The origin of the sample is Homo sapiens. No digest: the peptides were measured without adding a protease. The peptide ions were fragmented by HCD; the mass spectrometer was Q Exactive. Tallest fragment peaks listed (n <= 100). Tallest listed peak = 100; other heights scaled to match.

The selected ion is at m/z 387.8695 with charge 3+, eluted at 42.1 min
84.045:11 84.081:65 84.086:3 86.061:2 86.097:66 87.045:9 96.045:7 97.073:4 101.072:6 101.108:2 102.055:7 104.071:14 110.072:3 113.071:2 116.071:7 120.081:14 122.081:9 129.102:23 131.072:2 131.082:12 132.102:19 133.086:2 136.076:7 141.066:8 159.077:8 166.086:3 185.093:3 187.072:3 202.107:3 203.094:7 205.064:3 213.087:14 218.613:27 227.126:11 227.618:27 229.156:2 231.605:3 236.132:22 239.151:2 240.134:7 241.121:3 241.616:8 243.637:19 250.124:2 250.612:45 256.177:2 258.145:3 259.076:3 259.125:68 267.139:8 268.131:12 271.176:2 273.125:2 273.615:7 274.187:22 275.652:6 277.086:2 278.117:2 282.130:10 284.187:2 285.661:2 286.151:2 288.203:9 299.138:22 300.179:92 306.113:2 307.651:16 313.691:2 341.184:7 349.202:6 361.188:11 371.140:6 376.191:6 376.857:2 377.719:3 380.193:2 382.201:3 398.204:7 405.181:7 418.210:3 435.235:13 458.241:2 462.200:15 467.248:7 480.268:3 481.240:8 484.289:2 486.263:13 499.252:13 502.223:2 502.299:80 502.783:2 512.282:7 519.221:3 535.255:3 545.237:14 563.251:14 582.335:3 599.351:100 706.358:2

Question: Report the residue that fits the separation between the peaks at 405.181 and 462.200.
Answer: Gap 57.019: glycine (G), residue mass 57.021.

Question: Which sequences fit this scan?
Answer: KEM[Oxidation]GTPDVRI
Est. probability: 0.99
Other candidates: none in contention

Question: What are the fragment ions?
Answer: imm(E-18) = 84.05; imm(K-17) = 84.08; imm(L/I) = 86.10; a(1) = 101.11; imm(E) = 102.06; y(1) = 132.10; b(3)^2 = 203.09; b(4)^2 = 231.61; b(2)-18 = 240.13; b(2)-17 = 241.12; b(2) = 258.15; y(2)-17 = 271.18; b(5)-18^2 = 273.13; b(5)-17^2 = 273.62; b(5)^2 = 282.13; y(2) = 288.20; y(5)^2 = 300.18; internal M[Oxidation]GT = 306.11; b(3)-64 = 341.18; b(4)-64 = 398.20; b(3) = 405.18; b(4) = 462.20; y(4)-18 = 484.29; b(5)-64 = 499.25; y(4) = 502.30; a(5) = 535.26; b(5)-18 = 545.24; b(5) = 563.25; y(5) = 599.35

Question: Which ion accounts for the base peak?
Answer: m/z 599.351, ion y(5), the last 5 residues (PDVRI), charge 1+.

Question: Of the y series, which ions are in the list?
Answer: y1, y2, y4 and y5.

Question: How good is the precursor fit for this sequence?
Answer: Error +0.6 ppm vs. calculated m/z 387.8693.